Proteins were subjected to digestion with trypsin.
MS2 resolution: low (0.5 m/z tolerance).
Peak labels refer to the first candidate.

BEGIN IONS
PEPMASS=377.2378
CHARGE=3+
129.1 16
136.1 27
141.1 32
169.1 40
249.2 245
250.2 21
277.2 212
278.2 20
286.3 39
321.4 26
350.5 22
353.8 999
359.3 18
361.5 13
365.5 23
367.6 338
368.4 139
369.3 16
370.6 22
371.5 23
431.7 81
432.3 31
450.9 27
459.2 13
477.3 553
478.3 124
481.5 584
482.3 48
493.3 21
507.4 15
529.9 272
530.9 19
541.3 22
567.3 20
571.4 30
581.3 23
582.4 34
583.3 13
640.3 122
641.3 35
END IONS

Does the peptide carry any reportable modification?
Nope.

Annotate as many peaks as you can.
y5	571.4
y5²⁺	286.3
y6²⁺ +K	350.5
y7²⁺ +Y	431.7
y8²⁺ +V	481.5
y9²⁺ +P	529.9
y9³⁺	353.8
b2 +AP	169.1
y5-H2O²⁺	277.2
b5-H2O	541.3
a2	141.1
imm. Y	136.1

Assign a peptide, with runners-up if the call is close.
1. APVYKPITLK (high, 98%)

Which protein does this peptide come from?
Choline dehydrogenase (A0A8W8K470), residues 1179 to 1188; number of other genes with the same peptide: 3.

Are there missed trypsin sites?
No missed cleavages.

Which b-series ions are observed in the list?
b2.

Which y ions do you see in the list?
y5, y6, y7, y8 and y9.